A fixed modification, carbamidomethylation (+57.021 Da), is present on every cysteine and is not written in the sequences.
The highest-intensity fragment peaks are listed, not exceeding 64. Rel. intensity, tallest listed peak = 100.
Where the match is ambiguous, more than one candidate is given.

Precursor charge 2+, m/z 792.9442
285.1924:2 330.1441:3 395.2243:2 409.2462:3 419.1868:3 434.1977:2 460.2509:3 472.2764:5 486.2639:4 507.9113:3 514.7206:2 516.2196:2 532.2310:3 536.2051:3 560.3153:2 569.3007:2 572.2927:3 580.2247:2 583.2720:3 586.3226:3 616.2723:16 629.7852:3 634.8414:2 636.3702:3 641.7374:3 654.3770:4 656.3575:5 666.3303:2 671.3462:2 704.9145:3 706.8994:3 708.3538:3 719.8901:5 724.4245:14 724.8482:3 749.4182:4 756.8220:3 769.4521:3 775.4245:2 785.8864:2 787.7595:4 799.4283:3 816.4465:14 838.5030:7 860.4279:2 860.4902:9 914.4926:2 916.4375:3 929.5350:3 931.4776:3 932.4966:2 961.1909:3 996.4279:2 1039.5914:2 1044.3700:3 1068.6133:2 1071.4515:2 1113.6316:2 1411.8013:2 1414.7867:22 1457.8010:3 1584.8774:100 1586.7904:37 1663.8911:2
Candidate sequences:
- AVKDELLSEKPEVK [90%]
Modified residues: none
Chemical formula: C70H121N17O24
Theoretical neutral mass: 1583.8770 Da
Bond coverage: 6 of 13
Source protein: Nuclear factor 1 A-type (NFIA, Q12857)
Protein positions: 55-68
Organism: Homo sapiens
Neutral mass: 1583.874 Da
Labelled peaks:
285.1924 2 ?
330.1441 3 ?
395.2243 2 ?
409.2462 3 ?
419.1868 3 ?
434.1977 2 ?
460.2509 3 ?
472.2764 5 y4
486.2639 4 ?
507.9113 3 ?
514.7206 2 ?
516.2196 2 ?
532.2310 3 ?
536.2051 3 ?
560.3153 2 ?
569.3007 2 ?
572.2927 3 ?
580.2247 2 ?
583.2720 3 ?
586.3226 3 y10++
616.2723 16 ?
629.7852 3 ?
634.8414 2 y11-H2O++
636.3702 3 ?
641.7374 3 ?
654.3770 4 ?
656.3575 5 b6
666.3303 2 ?
671.3462 2 ?
704.9145 3 ?
706.8994 3 ?
708.3538 3 ?
719.8901 5 b13++
724.4245 14 ?
724.8482 3 ?
749.4182 4 ?
756.8220 3 ?
769.4521 3 b7
775.4245 2 ?
785.8864 2 ?
787.7595 4 ?
799.4283 3 y7-NH3
816.4465 14 y7
838.5030 7 ?
860.4279 2 ?
860.4902 9 ?
914.4926 2 ?
916.4375 3 ?
929.5350 3 y8
931.4776 3 ?
932.4966 2 ?
961.1909 3 ?
996.4279 2 ?
1039.5914 2 ?
1044.3700 3 ?
1068.6133 2 ?
1071.4515 2 ?
1113.6316 2 b10
1411.8013 2 ?
1414.7867 22 y12
1457.8010 3 ?
1584.8774 100 parent
1586.7904 37 ?
1663.8911 2 ?

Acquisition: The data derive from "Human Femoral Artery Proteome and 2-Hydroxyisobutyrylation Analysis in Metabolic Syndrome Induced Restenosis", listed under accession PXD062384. organism=Homo sapiens. Peptides were produced with trypsin as the protease. For these measurements the instrument was timsTOF Pro. Peaks come from MaxQuant's processed lists, in which most multiply charged fragments are given as 1+.